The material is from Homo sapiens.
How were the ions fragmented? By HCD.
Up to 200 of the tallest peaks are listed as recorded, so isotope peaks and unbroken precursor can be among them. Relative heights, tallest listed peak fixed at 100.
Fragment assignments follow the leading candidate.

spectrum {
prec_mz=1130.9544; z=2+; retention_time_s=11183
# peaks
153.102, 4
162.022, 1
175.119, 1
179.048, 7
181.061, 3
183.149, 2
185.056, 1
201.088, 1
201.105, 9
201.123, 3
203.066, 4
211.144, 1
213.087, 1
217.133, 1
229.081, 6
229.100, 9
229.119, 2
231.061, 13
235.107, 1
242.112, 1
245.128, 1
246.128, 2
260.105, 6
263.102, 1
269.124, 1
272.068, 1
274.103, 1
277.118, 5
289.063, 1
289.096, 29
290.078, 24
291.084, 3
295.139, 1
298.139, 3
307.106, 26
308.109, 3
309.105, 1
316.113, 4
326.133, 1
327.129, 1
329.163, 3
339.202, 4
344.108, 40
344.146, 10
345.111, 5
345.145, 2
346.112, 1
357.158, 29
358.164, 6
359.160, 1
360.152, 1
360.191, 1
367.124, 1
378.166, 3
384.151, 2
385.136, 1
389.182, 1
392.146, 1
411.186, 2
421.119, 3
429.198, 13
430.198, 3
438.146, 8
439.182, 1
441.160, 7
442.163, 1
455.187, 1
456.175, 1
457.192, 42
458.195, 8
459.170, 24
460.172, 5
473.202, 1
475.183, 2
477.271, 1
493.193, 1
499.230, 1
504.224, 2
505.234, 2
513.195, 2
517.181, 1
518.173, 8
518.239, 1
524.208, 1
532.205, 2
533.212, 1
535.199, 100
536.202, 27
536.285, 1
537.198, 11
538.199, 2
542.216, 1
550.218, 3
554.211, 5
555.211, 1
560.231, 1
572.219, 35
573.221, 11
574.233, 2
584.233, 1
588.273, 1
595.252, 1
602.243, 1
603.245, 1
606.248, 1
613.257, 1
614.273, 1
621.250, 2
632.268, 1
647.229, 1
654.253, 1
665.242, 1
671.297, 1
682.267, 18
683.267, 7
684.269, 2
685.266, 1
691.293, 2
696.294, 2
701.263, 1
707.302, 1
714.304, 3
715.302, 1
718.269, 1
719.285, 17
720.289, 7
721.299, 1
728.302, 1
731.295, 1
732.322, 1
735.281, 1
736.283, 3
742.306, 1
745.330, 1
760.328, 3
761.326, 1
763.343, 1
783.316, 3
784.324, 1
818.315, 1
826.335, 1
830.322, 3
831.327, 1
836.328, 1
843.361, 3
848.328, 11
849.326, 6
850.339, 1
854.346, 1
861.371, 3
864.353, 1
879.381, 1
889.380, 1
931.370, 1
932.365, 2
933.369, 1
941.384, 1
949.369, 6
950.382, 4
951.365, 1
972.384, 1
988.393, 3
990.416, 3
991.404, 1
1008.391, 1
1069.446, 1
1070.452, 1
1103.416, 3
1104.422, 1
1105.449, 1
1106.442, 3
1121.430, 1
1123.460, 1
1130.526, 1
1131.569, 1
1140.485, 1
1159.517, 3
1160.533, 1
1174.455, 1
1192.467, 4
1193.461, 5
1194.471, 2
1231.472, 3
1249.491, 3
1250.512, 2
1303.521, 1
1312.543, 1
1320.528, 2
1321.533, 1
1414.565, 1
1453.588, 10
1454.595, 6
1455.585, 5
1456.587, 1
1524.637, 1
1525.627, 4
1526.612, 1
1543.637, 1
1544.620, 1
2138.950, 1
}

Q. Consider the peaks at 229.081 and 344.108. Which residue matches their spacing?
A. The peaks are 115.027 apart, matching aspartate (D) with residue mass 115.027.

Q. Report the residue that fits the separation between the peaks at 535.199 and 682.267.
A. Difference 147.068, in line with phenylalanine (F) (residue mass 147.068).

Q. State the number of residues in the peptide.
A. 21 residues in total.

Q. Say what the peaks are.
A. 179.048 y1, 307.106 y2, 438.146 y3, 535.199 y4, 682.267 y5, 783.316 y6, 854.346 y7, 941.384 y8, 1069.446 y10, 1140.485 y11, 229.081 b2, 344.108 b3, 457.192 b4, 572.219 b5, 719.285 b6, 848.328 b7, 949.369 b8, 1121.430 b10, 1192.467 b11, 1249.491 b12, 1320.528 b13, 289.096 y2-H2O, 290.078 y2-NH3, 421.119 y3-NH3, 518.173 y4-NH3, 665.242 y5-NH3, 1123.460 y11-NH3, 439.182 b4-H2O, 554.211 b5-H2O, 830.322 b7-H2O, 931.370 b8-H2O, 988.393 b9-H2O, 1103.416 b10-H2O, 1174.455 b11-H2O, 1231.472 b12-H2O, 201.088 a2, 316.113 a3, 429.198 a4, 691.293 a6, 201.105 internal PM-CO, 201.123 internal DL-CO, 203.066 internal DD-CO, 217.133 internal FP-CO, 229.100 internal PM, 229.119 internal DL, 231.061 internal DD, 235.107 internal DF-CO, 245.128 internal FP, 260.105 internal MQ, 263.102 internal DF, 274.103 internal TGD, 277.118 internal FE, 344.146 internal DDL, 357.158 internal PMQ, 360.152 internal FET-H2O, 378.166 internal FET, 392.146 internal DFE, 459.170 internal DDLD, 493.193 internal DFET, 504.224 internal FPMQ, 291.084 y2-NH3 13C, 308.109 y2 13C, 345.111 b3 13C, 346.112 b3 13C2, 358.164 internal PMQ 13C, 430.198 a4 13C, 458.195 b4 13C, 460.172 internal DDLD 13C, 536.202 y4 13C, 555.211 b5-H2O 13C, 573.221 b5 13C, 683.267 y5 13C, 684.269 y5 13C2, 685.266 y5 13C3, 720.289 b6 13C, 784.324 y6 13C, 831.327 b7-H2O 13C, 849.326 b7 13C, 1070.452 y10 13C, 1104.422 b10-H2O 13C, 1321.533 b13 13C

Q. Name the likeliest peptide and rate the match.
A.
1. [+42.0106]-ADDLDFETGDAGASATFPMQC[+57.0215]: 99%
Looks chimeric with: YTIVVSATASDAAPLQYLAPYSGC[+57.0215]SMGEYFR/3 at m/z 1130.20, with 175.119 y1, 477.271 b4, 889.380 y7, 1106.442 y9, 1193.461 y10, 1453.588 y12, 2138.950 y18